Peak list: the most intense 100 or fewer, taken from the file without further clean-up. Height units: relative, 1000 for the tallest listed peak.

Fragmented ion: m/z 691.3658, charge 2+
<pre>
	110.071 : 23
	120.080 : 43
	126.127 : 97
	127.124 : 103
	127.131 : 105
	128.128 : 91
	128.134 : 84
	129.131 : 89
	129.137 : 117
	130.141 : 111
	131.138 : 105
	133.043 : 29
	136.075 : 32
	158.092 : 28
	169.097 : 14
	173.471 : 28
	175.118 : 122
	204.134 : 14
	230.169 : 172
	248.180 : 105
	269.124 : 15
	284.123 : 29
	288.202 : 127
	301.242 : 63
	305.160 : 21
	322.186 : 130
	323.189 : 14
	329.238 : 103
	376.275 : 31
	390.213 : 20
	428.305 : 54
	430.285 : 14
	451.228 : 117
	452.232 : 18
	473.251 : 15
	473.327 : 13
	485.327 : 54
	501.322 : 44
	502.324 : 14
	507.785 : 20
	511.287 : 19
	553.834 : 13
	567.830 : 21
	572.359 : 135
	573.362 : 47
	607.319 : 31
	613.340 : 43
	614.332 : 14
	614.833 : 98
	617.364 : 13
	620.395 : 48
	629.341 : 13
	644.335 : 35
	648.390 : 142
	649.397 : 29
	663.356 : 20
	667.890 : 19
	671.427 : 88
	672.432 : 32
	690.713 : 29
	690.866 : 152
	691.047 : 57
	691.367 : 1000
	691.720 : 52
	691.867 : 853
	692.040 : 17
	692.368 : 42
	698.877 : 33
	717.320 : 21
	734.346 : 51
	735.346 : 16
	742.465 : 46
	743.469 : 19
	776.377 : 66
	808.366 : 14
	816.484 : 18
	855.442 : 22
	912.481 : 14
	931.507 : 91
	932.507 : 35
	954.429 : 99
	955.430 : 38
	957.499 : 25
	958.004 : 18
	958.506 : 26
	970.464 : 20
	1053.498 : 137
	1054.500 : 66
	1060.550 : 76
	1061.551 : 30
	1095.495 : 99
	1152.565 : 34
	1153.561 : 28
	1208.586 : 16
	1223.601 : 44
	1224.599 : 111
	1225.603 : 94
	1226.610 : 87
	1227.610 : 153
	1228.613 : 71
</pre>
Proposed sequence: [TMT6plex]-VVGYPADEFR - 99%
PTMs: a TMT 6/10/11-plex tag on the N-terminus; Molecular formula: C61[13C]4H97N14[15N]O18; Mass error: -5.1 ppm; Bonds covered: 8 of 9; Precursor neutral mass: 1380.717 Da
Annotation:
120.08,Imm-F
126.13,reporter
127.12,reporter
127.13,reporter
128.13,reporter
128.13,reporter
129.13,reporter
129.14,reporter
130.14,reporter
131.14,reporter
136.08,Imm-Y
158.09,y1-NH3
175.12,y1
230.17,cleaved tag
284.12,PAD internal
301.24,a1
305.16,y2-NH3
322.19,y2
323.19,y2 13C
329.24,b1
428.31,b2
451.23,y3
452.23,y3 13C
485.33,b3
620.40,a4
648.39,b4
649.40,b4 13C
691.37,precursor^2
691.87,precursor^2 13C
692.37,precursor^2 13C2
717.32,y6-NH3
734.35,y6
735.35,y6 13C
816.48,b6
931.51,b7
932.51,b7 13C
954.43,y8
955.43,y8 13C
1053.50,y9
1054.50,y9 13C
1060.55,b8
1061.55,b8 13C

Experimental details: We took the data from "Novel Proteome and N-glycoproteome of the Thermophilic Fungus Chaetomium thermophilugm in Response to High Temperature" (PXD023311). The sample analysed here came from Thermochaetoides thermophila. Sample conditions: strain: CGMCC 3.17990; material: mycelium; medium: CCM medium; time: 3 days growth; temperature: 30, 50 and 55 °C mixed in one TMT set; fraction: 14. The proteins had been digested by trypsin. MS instrument: Q Exactive Plus | fragmentation: HCD.